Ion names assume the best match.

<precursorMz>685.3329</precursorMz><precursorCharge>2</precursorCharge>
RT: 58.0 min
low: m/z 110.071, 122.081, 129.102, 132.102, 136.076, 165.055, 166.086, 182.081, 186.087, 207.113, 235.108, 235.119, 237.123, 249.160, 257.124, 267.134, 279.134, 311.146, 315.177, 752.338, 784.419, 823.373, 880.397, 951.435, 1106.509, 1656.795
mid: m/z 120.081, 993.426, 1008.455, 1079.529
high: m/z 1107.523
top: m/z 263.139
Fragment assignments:
- 166.09: y1 +F
- 263.14: y2 +P
- 752.34: b6
- 823.37: b7 +A
- 880.40: b8 +G
- 951.44: b9 +A
- 1008.46: b10 +G
- 1107.52: b11 +V
- 1079.53: a11
- 186.09: internal-GAG
- 207.11: internal-AY-CO
- 235.11: internal-AY
- 257.12: internal-AGAG
- 120.08: Imm-F
- 136.08: Imm-Y
Match: RAYETMAGAGVPF
P(correct): 99%
Lower-ranked matches: none in contention
Chemical formula: C61H92N16O18S; Monoisotopic mass: 1368.6496 Da; Mass error: +1.2 ppm; Bonds covered: 7 of 12; Protein's organism: Homo sapiens; Stretches of unproven order: R1-M6

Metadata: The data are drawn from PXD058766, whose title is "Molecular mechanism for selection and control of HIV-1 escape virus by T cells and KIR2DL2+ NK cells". The study's record names Homo sapiens and Human immunodeficiency virus 1. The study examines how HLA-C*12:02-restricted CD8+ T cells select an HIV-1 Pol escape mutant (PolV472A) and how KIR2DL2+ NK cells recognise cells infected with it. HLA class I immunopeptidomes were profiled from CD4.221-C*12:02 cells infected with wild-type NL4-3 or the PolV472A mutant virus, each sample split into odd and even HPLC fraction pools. Recorded for this sample: strain: CD4.221-C*12:02; material: B lymphoblastoid cells; treatment: HIV-1 NL4-3 PolV472A infection; genotype: virus Pol V472A mutant; time: 3 days post infection; extract: HLA class I peptides (W6/32 immunoprecipitation); fraction: odd fraction pool. Digestion enzyme: none used. The mass spectrometer used for acquisition was Q Exactive HF.